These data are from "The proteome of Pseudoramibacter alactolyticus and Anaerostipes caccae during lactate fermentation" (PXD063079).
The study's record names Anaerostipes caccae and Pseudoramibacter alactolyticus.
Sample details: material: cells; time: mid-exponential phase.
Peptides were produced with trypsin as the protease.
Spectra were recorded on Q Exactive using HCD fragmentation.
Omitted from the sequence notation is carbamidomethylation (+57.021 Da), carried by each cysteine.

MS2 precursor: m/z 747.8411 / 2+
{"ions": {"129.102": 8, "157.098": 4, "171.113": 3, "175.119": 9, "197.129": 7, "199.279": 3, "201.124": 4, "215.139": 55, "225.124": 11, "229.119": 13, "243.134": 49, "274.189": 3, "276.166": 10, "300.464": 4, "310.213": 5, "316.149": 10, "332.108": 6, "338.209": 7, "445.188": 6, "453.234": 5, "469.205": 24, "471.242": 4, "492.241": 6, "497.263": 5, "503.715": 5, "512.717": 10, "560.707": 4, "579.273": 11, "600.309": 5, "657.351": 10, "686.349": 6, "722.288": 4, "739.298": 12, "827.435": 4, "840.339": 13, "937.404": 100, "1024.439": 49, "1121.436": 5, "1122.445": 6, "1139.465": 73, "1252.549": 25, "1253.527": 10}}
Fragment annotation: y1+ +R (175.12), y2+ +T (276.17), y4+ +SE (492.24), y5+ +S (579.27), y6+ +C (739.30), y8+ +PT (937.40), y8++ (469.21), y9+ +S (1024.44), y9++ (512.72), y10+ +D (1139.47), y11+ +I (1252.55), b2+ +EL (243.13), b4+ +ID (471.24), y9-H2O++ (503.72), y10-NH3+ (1122.45), b2-H2O+ (225.12), b3-H2O+ (338.21), b4-H2O+ (453.23), a2+ (215.14), ID-CO internal (201.12), ID internal (229.12), IDS internal (316.15)
Shortlist:
* ELIDSPTCSSETR, near certain, 99%
Monoisotopic mass: 1493.6668 Da; Precursor mass error: +0.6 ppm; Backbone bonds with an ion: 9 of 12; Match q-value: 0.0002; Source protein: Molecular chaperone Hsp90 (ANACAC_03636, B0MJ31); Residues: 15-27; Species: Anaerostipes caccae